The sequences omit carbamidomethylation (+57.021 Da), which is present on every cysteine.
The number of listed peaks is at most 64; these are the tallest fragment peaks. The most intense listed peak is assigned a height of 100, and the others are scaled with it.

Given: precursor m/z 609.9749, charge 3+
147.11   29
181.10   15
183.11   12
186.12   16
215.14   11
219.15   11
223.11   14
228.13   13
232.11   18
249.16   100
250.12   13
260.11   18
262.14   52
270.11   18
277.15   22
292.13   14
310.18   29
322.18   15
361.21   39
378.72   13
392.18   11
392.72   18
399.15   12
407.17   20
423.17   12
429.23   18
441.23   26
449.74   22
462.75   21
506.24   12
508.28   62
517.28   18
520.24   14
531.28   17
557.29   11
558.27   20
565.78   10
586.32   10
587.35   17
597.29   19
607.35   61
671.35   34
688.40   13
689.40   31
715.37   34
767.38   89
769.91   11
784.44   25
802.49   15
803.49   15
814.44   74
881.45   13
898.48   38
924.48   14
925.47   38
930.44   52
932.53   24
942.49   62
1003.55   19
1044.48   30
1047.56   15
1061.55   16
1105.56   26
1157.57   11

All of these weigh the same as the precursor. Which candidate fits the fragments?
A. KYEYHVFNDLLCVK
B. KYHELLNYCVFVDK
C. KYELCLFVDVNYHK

B fits best.

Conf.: very strong, 99%
Matched peaks: y6 (767.38), y4 (508.28), y5 (607.35), y7 (930.44), y2 (262.14), y3 (361.21), b7 (898.48), b5 (671.35), y8 (1044.48), y1 (147.11), b7-NH3 2+ (441.23), b6 (784.44), b7 2+ (449.74), b4 (558.27), internal CVF (407.17), b6 2+ (392.72), internal CV (260.11), internal CV-CO (232.11), b3 (429.23), b8 2+ (531.28), b8 (1061.55), b7-NH3 (881.45), internal LN (228.13), internal YCV (423.17), internal CVFV (506.24), y9 (1157.57)